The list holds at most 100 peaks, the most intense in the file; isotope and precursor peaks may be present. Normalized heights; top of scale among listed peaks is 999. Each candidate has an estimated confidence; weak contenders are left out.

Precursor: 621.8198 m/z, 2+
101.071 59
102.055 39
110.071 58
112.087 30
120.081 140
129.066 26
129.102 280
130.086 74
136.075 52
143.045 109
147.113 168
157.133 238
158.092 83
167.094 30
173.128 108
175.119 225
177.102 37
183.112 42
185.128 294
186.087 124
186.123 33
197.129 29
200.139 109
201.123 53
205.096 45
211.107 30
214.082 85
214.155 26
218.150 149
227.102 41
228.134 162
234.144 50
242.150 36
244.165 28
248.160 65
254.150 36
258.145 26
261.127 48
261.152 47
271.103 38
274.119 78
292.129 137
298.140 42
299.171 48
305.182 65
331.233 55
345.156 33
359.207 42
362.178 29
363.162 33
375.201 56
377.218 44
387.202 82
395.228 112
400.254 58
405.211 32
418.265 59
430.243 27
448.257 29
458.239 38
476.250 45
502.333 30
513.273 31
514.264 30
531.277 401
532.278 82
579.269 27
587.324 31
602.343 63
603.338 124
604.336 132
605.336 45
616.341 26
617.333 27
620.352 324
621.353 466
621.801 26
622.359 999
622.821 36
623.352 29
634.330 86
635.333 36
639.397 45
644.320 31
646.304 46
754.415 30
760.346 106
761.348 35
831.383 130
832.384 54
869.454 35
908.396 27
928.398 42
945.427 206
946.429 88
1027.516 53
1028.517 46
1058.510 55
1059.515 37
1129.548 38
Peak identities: y1 +K (147.113) | y2 +S (234.144) | y3 +A (305.182) | y5 +PE (531.277) | y6 +D (646.304) | y7 +N (760.346) | y8 +A (831.383) | y9 +N (945.427) | y10 +I (1058.510) | y11 +A (1129.548) | b2 +IA (185.128) | y1-H2O (129.102) | y1-NH3 (130.086) | y9-NH3 (928.398) | b4-NH3 (395.228) | a2 (157.133) | int(PEA) (298.140) | int(AIN) (299.171) | E immonium (102.055) | y5 iso1 (532.278) | y7 iso1 (761.348) | y8 iso1 (832.384) | y9 iso1 (946.429) | y10 iso1 (1059.515)
Suggested sequence: IAINANDPEASK (99%)
PTMs: none | Calculated mass: 1241.6252 Da | Precursor mass error: -0.1 ppm | Share of listed intensity explained: 32% | Protein: Inorganic pyrophosphatase 2, mitochondrial (PPA2, Q9H2U2) | Position in protein: 205-216 | Neutral mass: 1241.625 Da | Order not fixed by the main ion series: P8-E9

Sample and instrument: The material is from Homo sapiens. Sample details: run type: fraction series; strain: MHCC97H; material: cells; health: hepatocellular carcinoma; method: Q Exactive, data-dependent LC-MS/MS. These are HCD spectra.